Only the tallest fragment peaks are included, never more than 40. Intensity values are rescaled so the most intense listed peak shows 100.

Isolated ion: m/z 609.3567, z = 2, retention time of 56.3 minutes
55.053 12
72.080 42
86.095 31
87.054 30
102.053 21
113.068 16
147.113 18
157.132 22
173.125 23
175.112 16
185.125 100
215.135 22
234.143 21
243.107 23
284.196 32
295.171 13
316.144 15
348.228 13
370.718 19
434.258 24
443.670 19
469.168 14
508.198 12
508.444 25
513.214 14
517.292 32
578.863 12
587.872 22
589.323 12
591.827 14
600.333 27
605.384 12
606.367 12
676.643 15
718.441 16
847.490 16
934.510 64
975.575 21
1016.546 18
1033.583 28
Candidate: ALVSELK[Carbamyl]SISK - 90%
Modifications: carbamylation on K7
Calculated mass: 1216.7027 Da
Error: -3.2 ppm
Cleavages seen: 7 of 10
Measured neutral mass: 1216.699 Da
Assigned peaks: 185.13 is b2; 934.51 is y8; 72.08 is imm V; 284.20 is b3; 517.29 is y9^2; 86.10 is imm L/I; 1033.58 is y9; 434.26 is y4; 157.13 is a2; 102.05 is imm E; 234.14 is y2; 1016.55 is y9-NH3; 147.11 is y1; 718.44 is y6; 847.49 is y7

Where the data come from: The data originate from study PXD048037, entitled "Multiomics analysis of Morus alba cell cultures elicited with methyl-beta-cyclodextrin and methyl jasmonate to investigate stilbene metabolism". Species of origin: Morus alba. Conditions of this sample: material: suspension culture cells; extract: total protein, phenol extraction, tryptic digest. Protein digestion was performed with trypsin. Mass spectrometer 6550 iFunnel Q-TOF LC/MS, fragmentation CID.